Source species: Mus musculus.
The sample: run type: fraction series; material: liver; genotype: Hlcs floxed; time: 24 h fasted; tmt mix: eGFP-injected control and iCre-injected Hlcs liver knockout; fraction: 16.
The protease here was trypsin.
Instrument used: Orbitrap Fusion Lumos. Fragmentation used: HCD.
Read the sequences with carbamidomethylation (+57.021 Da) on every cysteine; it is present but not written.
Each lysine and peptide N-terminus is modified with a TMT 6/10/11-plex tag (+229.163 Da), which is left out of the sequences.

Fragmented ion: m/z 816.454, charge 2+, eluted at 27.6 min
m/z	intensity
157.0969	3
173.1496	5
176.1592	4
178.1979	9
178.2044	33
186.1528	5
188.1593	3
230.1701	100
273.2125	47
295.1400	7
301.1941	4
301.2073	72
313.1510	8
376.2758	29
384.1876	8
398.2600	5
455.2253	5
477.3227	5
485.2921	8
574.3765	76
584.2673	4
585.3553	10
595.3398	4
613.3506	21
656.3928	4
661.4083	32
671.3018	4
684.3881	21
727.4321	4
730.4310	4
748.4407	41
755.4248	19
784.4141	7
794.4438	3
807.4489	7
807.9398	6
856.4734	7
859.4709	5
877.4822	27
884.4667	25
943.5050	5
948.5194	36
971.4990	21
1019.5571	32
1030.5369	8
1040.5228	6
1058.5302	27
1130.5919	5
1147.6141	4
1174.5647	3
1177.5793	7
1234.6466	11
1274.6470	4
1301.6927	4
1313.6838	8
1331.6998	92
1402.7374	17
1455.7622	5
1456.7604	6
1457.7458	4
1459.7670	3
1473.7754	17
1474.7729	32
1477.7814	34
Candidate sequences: {"APSQAAESSPTK": "almost certain, 99%"}
PTMs: only the fixed ones
Formula: C64[13C]8H120N16[15N]2O24
Calculated mass: 1630.8932 Da
Matched intensity: 80%
Cleavages seen: 11 of 11
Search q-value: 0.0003
Protein: RalBP1-associated Eps domain-containing protein 2 (Reps2, Q80XA6)
Location: 529-540
Taxon: Mus musculus
Measured neutral mass: 1630.893 Da
Order not shown by the fragments: none
Annotated peaks:
376.2758	y1
477.3227	y2
574.3765	y3
661.4083	y4
748.4407	y5
877.4822	y6
948.5194	y7
1019.5571	y8
1147.6141	y9
1234.6466	y10
1331.6998	y11
301.2073	b1
398.2600	b2
485.2921	b3
613.3506	b4
684.3881	b5
755.4248	b6
884.4667	b7
971.4990	b8
1058.5302	b9
730.4310	y5-18
859.4709	y6-18
1130.5919	y9-17
1313.6838	y11-18
595.3398	b4-18
1040.5228	b9-18
273.2125	a1
585.3553	a4
656.3928	a5
727.4321	a6
856.4734	a7
943.5050	a8
1030.5369	a9
807.4489	p-18(2+)
807.9398	p-17(2+)
295.1400	PSQ-18 internal
313.1510	PSQ internal
384.1876	PSQA internal
455.2253	PSQAA internal
584.2673	PSQAAE internal
230.1701	tag ion